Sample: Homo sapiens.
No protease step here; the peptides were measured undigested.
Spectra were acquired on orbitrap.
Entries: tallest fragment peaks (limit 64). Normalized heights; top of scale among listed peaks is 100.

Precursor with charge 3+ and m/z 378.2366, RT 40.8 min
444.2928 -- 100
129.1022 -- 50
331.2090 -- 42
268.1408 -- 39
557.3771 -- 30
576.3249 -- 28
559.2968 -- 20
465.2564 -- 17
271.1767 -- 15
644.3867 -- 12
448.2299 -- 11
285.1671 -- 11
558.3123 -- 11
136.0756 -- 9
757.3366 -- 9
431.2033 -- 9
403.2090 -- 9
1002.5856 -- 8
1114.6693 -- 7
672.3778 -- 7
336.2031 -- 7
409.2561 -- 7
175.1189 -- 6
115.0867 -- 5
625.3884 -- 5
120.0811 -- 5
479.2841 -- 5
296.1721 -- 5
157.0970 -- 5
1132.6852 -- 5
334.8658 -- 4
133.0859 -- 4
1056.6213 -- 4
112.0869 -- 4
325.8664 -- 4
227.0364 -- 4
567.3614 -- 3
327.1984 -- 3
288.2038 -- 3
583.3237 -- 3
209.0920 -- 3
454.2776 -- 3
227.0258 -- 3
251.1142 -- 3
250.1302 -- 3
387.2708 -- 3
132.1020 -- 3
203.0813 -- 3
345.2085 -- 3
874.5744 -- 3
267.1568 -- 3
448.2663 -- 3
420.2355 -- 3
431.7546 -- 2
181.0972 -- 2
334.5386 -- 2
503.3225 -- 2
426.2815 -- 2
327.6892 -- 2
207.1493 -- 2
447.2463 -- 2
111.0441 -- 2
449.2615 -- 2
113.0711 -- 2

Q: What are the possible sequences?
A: QRYKLGVRL (99%)

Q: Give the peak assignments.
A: 444.29 y4; 129.10 int(GV-CO); 268.14 b2-NH3; 557.38 y5; 576.32 b4; 559.30 b4-NH3; 271.18 y2-NH3; 448.23 b3; 285.17 b2; 558.31 b4-H2O; 136.08 imm(Y); 431.20 b3-NH3; 672.38 b5-NH3; 336.20 b5-H2O++; 157.10 int(GV); 112.09 imm(R-NH3); 288.20 y2; 387.27 y3; 132.10 y1; 345.21 b5++; 267.16 b2-H2O; 448.27 int(RYK); 420.24 a3; 426.28 y4-H2O

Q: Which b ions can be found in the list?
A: b2, b3, b4 and b5.